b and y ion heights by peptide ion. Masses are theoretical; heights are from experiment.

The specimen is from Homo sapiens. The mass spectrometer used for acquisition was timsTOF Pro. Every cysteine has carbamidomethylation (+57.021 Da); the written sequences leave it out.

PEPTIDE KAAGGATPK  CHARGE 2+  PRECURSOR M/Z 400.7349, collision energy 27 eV
244.166=0.96 (y(2)+)
345.213=0.50 (y(3)+)
385.219=0.49 (b(5)+)
416.250=0.58 (y(4)+)
456.257=0.75 (b(6)+)
473.272=0.25 (y(5)+)
530.293=0.51 (y(6)+)
557.304=0.34 (b(7)+)
601.330=0.42 (y(7)+)
654.357=0.62 (b(8)+)
672.367=1.00 (y(8)+)

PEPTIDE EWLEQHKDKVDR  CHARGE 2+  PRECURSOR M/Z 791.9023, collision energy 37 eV
316.129=0.51 (b(2)+)
389.214=0.80 (y(3)+)
429.213=1.00 (b(3)+)
517.309=0.30 (y(4)+)
558.256=0.66 (b(4)+)
632.336=0.16 (y(5)+)
760.431=0.67 (y(6)+)
897.490=0.14 (y(7)+)
1025.549=0.14 (y(8)+)
1154.591=0.53 (y(9)+)
1267.675=0.83 (y(10)+)
1408.686=0.33 (b(11)+)

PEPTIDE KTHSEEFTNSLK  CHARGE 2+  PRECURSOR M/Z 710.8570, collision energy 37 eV
347.229=1.00 (y(3)+)
367.209=0.81 (b(3)+)
454.241=0.40 (b(4)+)
461.272=0.56 (y(4)+)
562.320=0.35 (y(5)+)
583.283=0.21 (b(5)+)
709.388=0.17 (y(6)+)
712.326=0.32 (b(6)+)
859.394=0.52 (b(7)+)
967.473=0.19 (y(8)+)
1054.505=0.16 (y(9)+)
1161.517=0.51 (b(10)+)